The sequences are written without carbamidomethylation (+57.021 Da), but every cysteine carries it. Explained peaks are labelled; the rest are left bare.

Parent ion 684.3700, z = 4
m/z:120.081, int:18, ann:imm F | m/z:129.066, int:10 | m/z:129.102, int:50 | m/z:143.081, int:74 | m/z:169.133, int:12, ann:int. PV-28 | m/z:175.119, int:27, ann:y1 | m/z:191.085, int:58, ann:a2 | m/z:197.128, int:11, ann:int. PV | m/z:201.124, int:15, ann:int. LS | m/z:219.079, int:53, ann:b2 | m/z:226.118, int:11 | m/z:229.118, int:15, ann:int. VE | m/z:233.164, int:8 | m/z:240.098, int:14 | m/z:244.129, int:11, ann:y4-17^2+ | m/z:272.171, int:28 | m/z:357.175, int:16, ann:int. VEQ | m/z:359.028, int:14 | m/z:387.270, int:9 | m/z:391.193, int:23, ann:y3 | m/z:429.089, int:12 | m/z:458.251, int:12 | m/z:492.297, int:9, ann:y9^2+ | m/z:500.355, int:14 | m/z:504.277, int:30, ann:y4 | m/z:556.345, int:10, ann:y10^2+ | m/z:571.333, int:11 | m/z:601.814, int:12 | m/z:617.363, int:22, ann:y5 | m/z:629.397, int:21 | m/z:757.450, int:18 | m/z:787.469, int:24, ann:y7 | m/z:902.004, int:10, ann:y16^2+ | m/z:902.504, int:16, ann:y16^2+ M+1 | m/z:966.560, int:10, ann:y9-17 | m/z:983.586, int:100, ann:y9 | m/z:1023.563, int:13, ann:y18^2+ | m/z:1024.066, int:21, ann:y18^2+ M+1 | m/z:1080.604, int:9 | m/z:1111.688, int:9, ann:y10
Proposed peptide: SMVEQLDKFLNDTTKPVGLLLSER as its M+1 isotope
Reliability: 90%
Share of listed intensity explained: 62%; Measured neutral mass: 2733.451 Da (M+1 peak); Order not shown by the fragments: S1-M2, V3-L6, D7-K8, F9-T14, P16-V17, G18-L19, S22-E23

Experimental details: The sample analysed here came from Homo sapiens. Protease used: trypsin. Fragmentation by HCD.